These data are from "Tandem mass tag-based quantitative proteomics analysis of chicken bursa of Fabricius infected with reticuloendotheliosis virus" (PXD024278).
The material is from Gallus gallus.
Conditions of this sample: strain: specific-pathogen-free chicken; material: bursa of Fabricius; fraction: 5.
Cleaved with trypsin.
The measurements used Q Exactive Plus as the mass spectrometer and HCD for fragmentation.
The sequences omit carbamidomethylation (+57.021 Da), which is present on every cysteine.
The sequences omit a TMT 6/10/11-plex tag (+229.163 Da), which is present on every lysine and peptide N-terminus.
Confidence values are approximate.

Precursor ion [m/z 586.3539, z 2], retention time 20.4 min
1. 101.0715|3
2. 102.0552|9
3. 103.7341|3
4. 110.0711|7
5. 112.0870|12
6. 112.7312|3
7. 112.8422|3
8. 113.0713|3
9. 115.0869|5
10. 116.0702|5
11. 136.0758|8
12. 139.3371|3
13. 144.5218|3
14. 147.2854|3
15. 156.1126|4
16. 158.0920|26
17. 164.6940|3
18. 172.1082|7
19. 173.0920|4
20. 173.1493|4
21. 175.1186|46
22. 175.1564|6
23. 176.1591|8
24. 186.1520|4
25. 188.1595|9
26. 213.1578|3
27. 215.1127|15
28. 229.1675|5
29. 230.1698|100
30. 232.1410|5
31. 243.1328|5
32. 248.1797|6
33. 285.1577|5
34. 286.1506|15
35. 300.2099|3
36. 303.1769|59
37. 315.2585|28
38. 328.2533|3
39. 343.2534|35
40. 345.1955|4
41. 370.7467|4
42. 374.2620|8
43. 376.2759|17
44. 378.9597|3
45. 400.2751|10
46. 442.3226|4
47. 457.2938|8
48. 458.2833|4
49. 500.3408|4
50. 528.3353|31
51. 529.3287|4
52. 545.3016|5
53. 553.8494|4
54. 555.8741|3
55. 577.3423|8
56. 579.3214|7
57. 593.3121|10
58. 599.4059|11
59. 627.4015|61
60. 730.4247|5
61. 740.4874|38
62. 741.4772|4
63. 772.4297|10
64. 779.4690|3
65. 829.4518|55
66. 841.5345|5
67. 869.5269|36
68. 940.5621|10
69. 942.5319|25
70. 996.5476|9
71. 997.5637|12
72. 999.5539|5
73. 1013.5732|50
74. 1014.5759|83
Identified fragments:
  175.1186 y1 +R
  232.1410 y2 +G
  303.1769 y3 +A
  545.3016 y5 +LE
  772.4297 y8 +GAV
  829.4518 y9 +G
  343.2534 b1 +L
  400.2751 b2 +G
  457.2938 b3 +G
  528.3353 b4 +A
  627.4015 b5 +V
  740.4874 b6 +L
  869.5269 b7 +E
  940.5621 b8 +A
  158.0920 y1-17
  215.1127 y2-17
  286.1506 y3-17
  315.2585 a1
  500.3408 a4
  599.4059 a5
  841.5345 a7
  577.3423 precursor-18(2+)
  213.1578 internal-VL
  243.1328 internal-LE
  285.1577 internal-GGAV
  102.0552 E immonium
  112.0870 R-17 immonium
  230.1698 whole tag
Best hit: LGGAVLEAGR
Match probability: 0.99
Precursor error: +0.8 ppm | Intensity explained: 63% | Bonds covered: 9 of 9 | Residues whose order the peaks leave open: none